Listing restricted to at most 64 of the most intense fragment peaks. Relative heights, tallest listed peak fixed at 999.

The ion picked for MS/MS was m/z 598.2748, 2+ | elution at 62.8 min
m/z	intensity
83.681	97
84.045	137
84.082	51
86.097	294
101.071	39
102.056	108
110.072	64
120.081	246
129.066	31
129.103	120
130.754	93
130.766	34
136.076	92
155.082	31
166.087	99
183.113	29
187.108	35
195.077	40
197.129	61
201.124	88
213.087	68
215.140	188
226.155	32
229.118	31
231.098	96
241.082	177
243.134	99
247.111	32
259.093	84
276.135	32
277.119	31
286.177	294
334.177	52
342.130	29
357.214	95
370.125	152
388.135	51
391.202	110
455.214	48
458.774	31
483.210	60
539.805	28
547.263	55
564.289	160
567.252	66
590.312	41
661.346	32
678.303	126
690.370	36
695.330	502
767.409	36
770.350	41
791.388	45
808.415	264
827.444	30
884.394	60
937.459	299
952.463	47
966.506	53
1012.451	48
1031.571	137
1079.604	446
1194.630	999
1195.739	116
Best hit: EEEIMRNQF
Confidence in the match: 99%
Modifications: none
Chemical formula: C50H78N14O18S
Monoisotopic mass: 1194.5339 Da
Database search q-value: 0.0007
Source protein: Pre-mRNA-splicing factor SYF1 (XAB2, Q9HCS7)
Residues: 25-33
Species: Homo sapiens
Fragment ions: 84.045: imm. E-H2O, 86.097: imm. L/I, 101.071: imm. Q, 102.056: a1+, 120.081: imm. F, 166.087: y1+, 215.140: int. EI-CO, 231.098: a2+, 241.082: b2-H2O+, 243.134: int. EI, 259.093: b2+, 276.135: y2-H2O+, 277.119: y2-NH3+, 370.125: b3-H2O+, 388.135: b3+, 483.210: b4-H2O+, 547.263: y4-NH3+, 564.289: y4+, 678.303: y5-NH3+, 695.330: y5+, 770.350: b6-H2O+, 791.388: y6-NH3+, 808.415: y6+, 884.394: b7-H2O+, 937.459: y7+, 1012.451: b8-H2O+

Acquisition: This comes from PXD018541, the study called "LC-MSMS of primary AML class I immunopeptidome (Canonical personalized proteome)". The sample under study is from Homo sapiens. Sample details: material: xenograft tumor from NSG mouse; clinical group: acute myeloid leukemia; extract: MHC class I peptides. No protease step here; the peptides were measured undigested. Measured on Q Exactive HF.